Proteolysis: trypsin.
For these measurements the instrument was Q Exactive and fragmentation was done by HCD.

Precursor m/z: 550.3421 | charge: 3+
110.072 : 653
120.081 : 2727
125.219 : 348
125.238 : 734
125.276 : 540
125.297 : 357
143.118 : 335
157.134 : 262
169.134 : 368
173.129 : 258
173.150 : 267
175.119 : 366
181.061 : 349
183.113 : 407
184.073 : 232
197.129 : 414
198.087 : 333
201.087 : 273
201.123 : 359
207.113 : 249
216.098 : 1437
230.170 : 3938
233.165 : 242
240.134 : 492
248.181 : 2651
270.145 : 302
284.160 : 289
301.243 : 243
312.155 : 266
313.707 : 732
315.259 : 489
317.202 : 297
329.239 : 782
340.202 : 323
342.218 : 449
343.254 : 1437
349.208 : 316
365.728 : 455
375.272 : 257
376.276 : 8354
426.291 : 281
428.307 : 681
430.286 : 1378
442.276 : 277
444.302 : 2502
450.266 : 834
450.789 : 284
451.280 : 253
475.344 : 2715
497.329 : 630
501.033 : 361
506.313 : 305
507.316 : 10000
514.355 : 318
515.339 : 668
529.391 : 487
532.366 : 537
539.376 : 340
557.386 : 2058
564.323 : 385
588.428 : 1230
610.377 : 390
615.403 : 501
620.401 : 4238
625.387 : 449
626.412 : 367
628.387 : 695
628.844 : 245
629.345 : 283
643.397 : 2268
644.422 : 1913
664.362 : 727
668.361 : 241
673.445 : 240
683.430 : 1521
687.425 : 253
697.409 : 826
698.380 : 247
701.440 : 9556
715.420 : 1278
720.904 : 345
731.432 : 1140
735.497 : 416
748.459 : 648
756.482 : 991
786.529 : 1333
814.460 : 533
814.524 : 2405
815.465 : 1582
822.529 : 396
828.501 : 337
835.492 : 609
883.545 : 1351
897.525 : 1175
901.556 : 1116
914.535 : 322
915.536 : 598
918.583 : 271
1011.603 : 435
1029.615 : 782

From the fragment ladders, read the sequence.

The uncharged mass of the precursor at m/z 550.3421 (3+) is 1648.004 Da.

y series (read from the C-terminus; start 19.018, water plus a proton):
y1 376.276: +357.258 = K(+229.16)
y2 507.316: +131.040 = M
y3 620.401: +113.085 = L/I
y4 748.459: +128.058 = Q
y5 835.492: +87.033 = S
The gap from the last y ion to the whole peptide (MH+) is 813.52, which corresponds to residues not identified by this step

For the b series, read from the N-terminus and start from a proton (1.007):
b1 343.254: +342.247 = L/I with the terminal +229.16
b2 444.302: +101.048 = T
b3 557.386: +113.084 = L/I
b4 644.422: +87.036 = S
b5 701.440: +57.018 = G
b6 814.524: +113.084 = L/I
b7 901.556: +87.032 = S
b8 1029.615: +128.059 = Q
From the last b ion to the whole peptide (MH+ - H2O): 601.39 = residues not identified by this step

Assigned peptide (+229.16)-ITISGLSQLMK(+229.16), theoretical mass 1648.000 Da. These steps cannot tell L from I.

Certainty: 99%
Fragment annotation: 507.316 y2 | 701.440 b5 | 376.276 y1 | 620.401 y3 | 230.170 whole tag | 444.302 b2 | 814.524 b6 | 557.386 b3 | 644.422 b4 | 683.430 b5-H2O | 216.098 int SQ | 343.254 b1 | 883.545 b7-H2O | 786.529 a6 | 731.432 y4-NH3 | 901.556 b7 | 1029.615 b8 | 748.459 y4 | 835.492 y5 | 315.259 a1 | 529.391 a3 | 1011.603 b8-H2O | 183.113 int IS-H2O | 626.412 b4-H2O | 201.123 int IS | 539.376 b3-H2O | 198.087 int SQ-H2O | 426.291 b2-H2O | 173.129 int IS-CO | 673.445 a5